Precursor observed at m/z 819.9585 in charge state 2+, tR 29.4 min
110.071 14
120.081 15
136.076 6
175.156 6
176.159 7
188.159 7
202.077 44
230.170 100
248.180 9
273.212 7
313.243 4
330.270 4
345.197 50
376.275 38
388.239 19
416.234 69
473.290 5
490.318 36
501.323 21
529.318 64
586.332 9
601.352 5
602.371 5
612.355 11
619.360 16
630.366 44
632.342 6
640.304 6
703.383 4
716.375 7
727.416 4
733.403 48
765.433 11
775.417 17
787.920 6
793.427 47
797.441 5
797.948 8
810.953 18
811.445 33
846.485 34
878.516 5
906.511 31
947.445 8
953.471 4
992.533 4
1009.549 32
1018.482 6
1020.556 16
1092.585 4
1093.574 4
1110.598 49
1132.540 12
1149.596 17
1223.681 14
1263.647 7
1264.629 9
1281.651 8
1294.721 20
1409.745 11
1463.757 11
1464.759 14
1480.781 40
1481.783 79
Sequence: [+229.1629]-DAITYINENK[+229.1629]
Probability correct: 99%
Also possible: n/a
Modifications: a TMT 6/10/11-plex tag on the N-terminus and a TMT 6/10/11-plex tag on K10 | Theoretical neutral mass: 1637.9030 Da | Cleavages seen: 9 of 9 | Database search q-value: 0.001 | Protein match: 3'-phosphate/5'-hydroxy nucleic acid ligase (EU348_16235, A0A411DQJ7) | Precursor neutral mass: 1637.902 Da
Fragment assignments:
| m/z | ion |
|---|---|
| 136.076 | immonium Y |
| 230.170 | cleaved tag |
| 345.197 | b1 |
| 376.275 | y1 |
| 388.239 | a2 |
| 416.234 | b2 |
| 473.290 | y2-NH3 |
| 490.318 | y2 |
| 501.323 | a3 |
| 529.318 | b3 |
| 601.352 | y3-H2O |
| 602.371 | a4 |
| 619.360 | y3 |
| 630.366 | b4 |
| 716.375 | y4-NH3 |
| 733.403 | y4 |
| 765.433 | a5 |
| 775.417 | b5-H2O |
| 793.427 | b5 |
| 810.953 | prec-H2O^2 |
| 811.445 | prec-NH3^2 |
| 846.485 | y5 |
| 878.516 | a6 |
| 906.511 | b6 |
| 992.533 | y6-NH3 |
| 1009.549 | y6 |
| 1020.556 | b7 |
| 1092.585 | y7-H2O |
| 1093.574 | y7-NH3 |
| 1110.598 | y7 |
| 1149.596 | b8 |
| 1223.681 | y8 |
| 1263.647 | b9 |
| 1294.721 | y9 |

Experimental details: Species sampled: Chryseobacterium sp. P567. Conditions of this sample: strain: WX1; material: cells; time: 24 h; medium: doxycycline degradation medium. The digesting enzyme was trypsin. Fragmentation by HCD; spectra measured on Orbitrap Exploris 480.